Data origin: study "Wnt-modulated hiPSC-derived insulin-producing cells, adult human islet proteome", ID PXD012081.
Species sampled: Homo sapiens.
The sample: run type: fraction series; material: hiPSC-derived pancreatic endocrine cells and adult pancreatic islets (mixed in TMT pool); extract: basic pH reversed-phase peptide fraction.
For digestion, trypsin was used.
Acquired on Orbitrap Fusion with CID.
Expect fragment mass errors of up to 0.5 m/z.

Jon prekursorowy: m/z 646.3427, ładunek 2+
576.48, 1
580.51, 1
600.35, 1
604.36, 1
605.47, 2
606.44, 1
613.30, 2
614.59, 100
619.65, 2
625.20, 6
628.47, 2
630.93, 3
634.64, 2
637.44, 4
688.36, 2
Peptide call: (+229.16)-SYTMM(+15.99)GK(+229.16)
Match probability: 50%
Lower-ranked matches: (+229.16)-SYTM(+15.99)MGK(+229.16) 10%; another sequence or form 40%
Observed mass: 1290.671 Da
What each peak is for the leading candidate:
637.44: parent-H2O^2